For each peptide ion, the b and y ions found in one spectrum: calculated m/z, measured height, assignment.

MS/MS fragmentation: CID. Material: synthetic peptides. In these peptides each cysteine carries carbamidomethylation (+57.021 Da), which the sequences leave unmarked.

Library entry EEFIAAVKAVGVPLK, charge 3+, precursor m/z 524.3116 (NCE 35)
179.128/0.05 [y3^2+],257.173/0.53 [y5^2+],259.092/3.79 [b2]
260.197/3.33 [y2],306.708/11.25 [y6^2+],342.226/10.11 [y7^2+]
357.250/26.54 [y3],406.161/35.94 [b3],406.274/35.94 [y8^2+]
444.745/0.85 [b8^2+],455.808/51.86 [y9^2+],456.318/32.28 [y4]
480.263/1.59 [b9^2+],491.326/91.02 [y10^2+],513.340/100.00 [y5]
519.245/0.05 [b4],526.845/9.75 [y11^2+],558.308/0.27 [b11^2+]
583.387/70.36 [y12^2+],590.282/0.42 [b5],607.843/0.74 [b12^2+]
612.408/29.76 [y6],656.921/82.03 [y13^2+],661.319/0.60 [b6]
683.445/70.90 [y7],712.911/2.02 [b14^2+],721.443/1.21 [y14^2+]
760.388/1.02 [b7],811.540/6.71 [y8],888.483/0.27 [b8]
910.608/1.06 [y9],959.520/0.30 [b9],981.646/0.18 [y10]
1052.683/0.53 [y11]

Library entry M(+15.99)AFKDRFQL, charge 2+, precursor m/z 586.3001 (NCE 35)
219.080/25.76 [b2],260.160/3.89 [y2],282.169/0.24 [y4^2+]
305.139/0.16 [b5^2+],366.148/46.29 [b3],383.189/4.11 [b6^2+]
403.730/14.62 [y6^2+],407.229/5.14 [y3],456.723/9.51 [b7^2+]
477.264/72.51 [y7^2+],494.243/3.47 [b4],512.782/32.52 [y8^2+]
520.753/72.66 [b8^2+],563.330/71.34 [y4],609.270/18.90 [b5]
678.357/100.00 [y5],765.371/11.57 [b6],806.452/93.65 [y6]
912.440/13.77 [b7],953.520/53.22 [y7],1024.557/7.70 [y8]
1040.498/1.29 [b8]

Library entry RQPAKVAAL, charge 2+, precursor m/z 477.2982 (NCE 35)
132.102/0.04 [y1],203.139/21.04 [y2],227.132/0.66 [b4^2+]
251.173/1.15 [y5^2+],274.176/8.55 [y3],285.167/70.70 [b2]
291.180/2.76 [b5^2+],335.218/0.42 [y7^2+],340.714/41.60 [b6^2+]
373.245/7.07 [y4],376.232/100.00 [b7^2+],382.220/3.31 [b3]
399.248/2.05 [y8^2+],411.751/66.70 [b8^2+],453.257/74.71 [b4]
501.340/5.17 [y5],572.377/1.13 [y6],581.352/79.49 [b5]
669.429/10.97 [y7],680.420/72.75 [b6],751.457/31.23 [b7]
797.488/3.28 [y8],822.494/2.38 [b8]

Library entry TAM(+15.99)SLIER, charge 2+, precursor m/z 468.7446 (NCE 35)
173.092/18.31 [b2],175.119/6.19 [y1],304.162/20.63 [y2]
320.127/5.38 [b3],382.702/100.00 [y6^2+],407.159/3.77 [b4]
417.246/46.66 [y3],418.221/17.13 [y7^2+],520.244/15.58 [b5]
530.330/12.59 [y4],617.362/61.04 [y5],633.328/8.50 [b6]
762.370/4.15 [b7],764.397/93.51 [y6],835.434/1.73 [y7]

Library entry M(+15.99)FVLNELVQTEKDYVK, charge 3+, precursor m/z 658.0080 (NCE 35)
205.126/0.08 [y3^2+],246.181/0.48 [y2],262.639/0.12 [y4^2+]
295.111/17.03 [b2],326.687/0.70 [y5^2+],391.208/0.25 [y6^2+]
394.180/25.12 [b3],409.245/4.74 [y3],441.732/1.01 [y7^2+]
505.761/4.00 [y8^2+],507.264/2.61 [b4],524.271/2.13 [y4]
555.295/5.45 [y9^2+],611.838/6.43 [y10^2+],652.366/0.10 [y5]
676.359/5.57 [y11^2+],724.876/2.69 [b12^2+],733.380/26.10 [y12^2+]
750.349/3.68 [b6],781.409/5.75 [y6],782.390/6.86 [b13^2+]
789.922/100.00 [y13^2+],839.457/88.57 [y14^2+],863.433/2.04 [b7]
863.921/2.04 [b14^2+],882.457/3.09 [y7],912.991/26.03 [y15^2+]
913.456/26.03 [b15^2+],962.502/1.01 [b8],1010.515/2.91 [y8]
1090.560/0.36 [b9],1109.584/1.58 [y9],1191.608/0.08 [b10]
1222.668/0.47 [y10],1320.650/0.49 [b11],1351.710/0.15 [y11]
1465.753/0.03 [y12],1563.772/0.01 [b13],1726.836/0.01 [b14]

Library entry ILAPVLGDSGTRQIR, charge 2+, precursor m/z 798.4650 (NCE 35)
227.175/3.81 [b2],288.203/1.54 [y2],298.213/2.80 [b3]
395.265/1.23 [b4],409.236/45.09 [y7^2+],416.262/8.62 [y3]
466.749/4.01 [y8^2+],494.334/12.83 [b5],495.260/2.48 [y9^2+]
551.802/8.11 [y10^2+],572.363/3.90 [y4],601.336/0.98 [y11^2+]
607.418/9.25 [b6],649.862/32.52 [y12^2+],664.439/3.89 [b7]
673.410/2.18 [y5],685.381/32.79 [y13^2+],711.409/8.16 [b14^2+]
730.432/3.35 [y6],741.923/15.89 [y14^2+],779.466/40.92 [b8]
817.464/100.00 [y7],866.498/1.80 [b9],923.520/2.63 [b10]
932.491/2.07 [y8],989.512/7.96 [y9],1102.596/1.96 [y10]
1180.668/11.94 [b12],1201.665/0.39 [y11],1298.718/5.53 [y12]
1308.727/7.68 [b13],1369.755/2.37 [y13],1421.811/25.81 [b14]
1482.839/0.30 [y14]

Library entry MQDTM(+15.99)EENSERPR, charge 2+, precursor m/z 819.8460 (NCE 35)
260.106/3.89 [b2],272.172/6.87 [y2],375.133/2.75 [b3]
428.273/17.58 [y3],444.220/1.23 [y7^2+],476.181/2.15 [b4]
632.783/100.00 [y10^2+],644.347/9.47 [y5],690.296/11.86 [y11^2+]
732.790/2.20 [b12^2+],758.390/27.69 [y6],881.302/3.09 [b7]
887.433/13.65 [y7],1016.476/1.19 [y8],1082.376/4.37 [b9]
1211.419/1.97 [b10],1367.520/5.68 [b11],1379.586/0.85 [y11]
1464.573/1.20 [b12]

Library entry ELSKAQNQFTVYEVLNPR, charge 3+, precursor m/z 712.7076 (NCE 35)
243.134/0.92 [b2],250.153/0.19 [y4^2+],265.153/0.72 [b5^2+]
272.172/22.62 [y2],329.182/1.45 [b6^2+],330.166/0.79 [b3]
364.208/0.94 [y6^2+],386.203/66.11 [b7^2+],386.215/66.11 [y3]
445.740/5.58 [y7^2+],450.233/0.86 [b8^2+],458.261/3.06 [b4]
495.274/2.15 [y8^2+],499.299/24.89 [y4],523.767/3.60 [b9^2+]
529.298/2.99 [b5],545.798/1.49 [y9^2+],574.291/5.22 [b10^2+]
598.367/16.65 [y5],619.332/3.26 [y10^2+],623.825/7.56 [b11^2+]
657.357/4.78 [b6],683.362/3.70 [y11^2+],705.357/2.71 [b12^2+]
727.410/14.03 [y6],740.383/2.58 [y12^2+],769.878/10.37 [b13^2+]
771.400/3.90 [b7],804.412/2.17 [y13^2+],819.412/41.70 [b14^2+]
839.931/0.96 [y14^2+],875.954/100.00 [b15^2+],890.473/29.83 [y7]
899.458/2.49 [b8],947.495/3.02 [y16^2+],981.502/3.62 [b17^2+]
989.541/5.19 [y8],1046.526/2.66 [b9],1090.589/3.32 [y9]
1147.574/1.18 [b10],1237.658/0.32 [y10],1246.643/3.16 [b11]
1409.706/0.40 [b12]